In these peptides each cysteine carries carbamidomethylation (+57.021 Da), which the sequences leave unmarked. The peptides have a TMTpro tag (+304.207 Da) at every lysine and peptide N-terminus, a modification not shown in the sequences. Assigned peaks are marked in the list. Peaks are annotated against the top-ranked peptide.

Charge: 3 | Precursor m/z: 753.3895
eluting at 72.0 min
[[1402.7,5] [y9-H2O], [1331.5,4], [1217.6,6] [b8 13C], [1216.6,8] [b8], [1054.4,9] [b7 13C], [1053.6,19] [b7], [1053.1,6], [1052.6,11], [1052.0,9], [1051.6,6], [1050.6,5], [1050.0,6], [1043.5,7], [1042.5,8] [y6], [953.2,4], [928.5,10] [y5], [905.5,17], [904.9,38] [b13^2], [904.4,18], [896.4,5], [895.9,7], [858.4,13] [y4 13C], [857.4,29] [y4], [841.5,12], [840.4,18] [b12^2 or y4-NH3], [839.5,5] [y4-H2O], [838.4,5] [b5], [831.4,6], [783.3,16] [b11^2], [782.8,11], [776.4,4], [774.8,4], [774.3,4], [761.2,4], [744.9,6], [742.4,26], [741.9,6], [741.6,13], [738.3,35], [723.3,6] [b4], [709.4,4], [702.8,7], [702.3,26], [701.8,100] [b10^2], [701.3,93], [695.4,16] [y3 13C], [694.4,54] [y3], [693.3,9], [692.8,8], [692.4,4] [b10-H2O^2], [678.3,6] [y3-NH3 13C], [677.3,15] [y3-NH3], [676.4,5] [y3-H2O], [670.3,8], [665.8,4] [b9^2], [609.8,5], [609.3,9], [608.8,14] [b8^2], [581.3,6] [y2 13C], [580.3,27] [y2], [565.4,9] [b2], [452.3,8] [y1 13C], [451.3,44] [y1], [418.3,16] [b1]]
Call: IFGTDSQYNAYNEK (very high, 99%)
Monoisotopic mass: 2257.1512 Da | Protein: Methylsterol monooxygenase 1 (MSMO1, Q15800) | Protein's organism: Homo sapiens

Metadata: This one is from Homo sapiens. The sample: strain: Ramos; material: cells; extract: streptavidin enrichment of probe-labelled proteins (protein-directed ABPP); method: TMT multiplex, MS3, Orbitrap; multiplexed conditions: DMSO or competitors FWG-1A, FWG-1B, FWG-2A, FWG-2B (50 µM, 3 h) followed by alkyne probes FWG-3A, FWG-3B, FWG-4A, FWG-4B (10 µM, 1 h); fraction: 08. Peptides were produced with trypsin as the protease. Fragmentation technique: CID. Fragments were measured at unit resolution, so match them within 0.5 m/z.